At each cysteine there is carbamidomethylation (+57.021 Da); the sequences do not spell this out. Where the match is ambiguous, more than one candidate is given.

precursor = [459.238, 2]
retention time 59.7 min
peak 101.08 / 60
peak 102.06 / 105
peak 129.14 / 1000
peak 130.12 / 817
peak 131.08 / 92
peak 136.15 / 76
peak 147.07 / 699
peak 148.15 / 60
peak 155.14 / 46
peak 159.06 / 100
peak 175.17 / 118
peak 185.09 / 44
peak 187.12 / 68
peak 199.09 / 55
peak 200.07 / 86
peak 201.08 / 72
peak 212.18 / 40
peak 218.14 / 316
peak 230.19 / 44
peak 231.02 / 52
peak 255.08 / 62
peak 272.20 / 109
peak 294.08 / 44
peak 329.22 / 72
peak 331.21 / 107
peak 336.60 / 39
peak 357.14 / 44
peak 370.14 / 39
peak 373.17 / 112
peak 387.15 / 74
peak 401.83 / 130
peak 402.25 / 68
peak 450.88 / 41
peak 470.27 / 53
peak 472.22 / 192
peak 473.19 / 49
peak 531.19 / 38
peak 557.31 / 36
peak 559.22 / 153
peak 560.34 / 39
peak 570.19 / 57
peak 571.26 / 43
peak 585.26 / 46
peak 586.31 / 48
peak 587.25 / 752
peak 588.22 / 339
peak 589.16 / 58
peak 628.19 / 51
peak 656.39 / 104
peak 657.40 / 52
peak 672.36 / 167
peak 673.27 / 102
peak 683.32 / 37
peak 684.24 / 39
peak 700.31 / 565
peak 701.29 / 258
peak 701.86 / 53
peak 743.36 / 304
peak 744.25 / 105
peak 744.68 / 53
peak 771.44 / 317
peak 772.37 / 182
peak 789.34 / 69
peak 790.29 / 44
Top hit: DRDEAIAK (confidence 0.99)
Mods: none
Calculated monoisotopic mass: 916.4614 Da
Bond coverage: 7 of 7
Protein's organism: Mus musculus
Ion assignments:
129.14 → y1-H2O
147.07 → y1
200.07 → y2-H2O
218.14 → y2
255.08 → b2-NH3
272.20 → b2
331.21 → y3
370.14 → b3-NH3
387.15 → b3
401.83 → y7 2+
402.25 → y4
559.22 → a5
570.19 → b5-NH3
587.25 → b5
588.22 → b5 13C
672.36 → a6
683.32 → b6-NH3
700.31 → b6
701.29 → b6 13C
771.44 → b7
772.37 → b7 13C

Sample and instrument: The origin of the sample is Mus musculus. Digested with trypsin. Fragment tolerance: 0.5 m/z.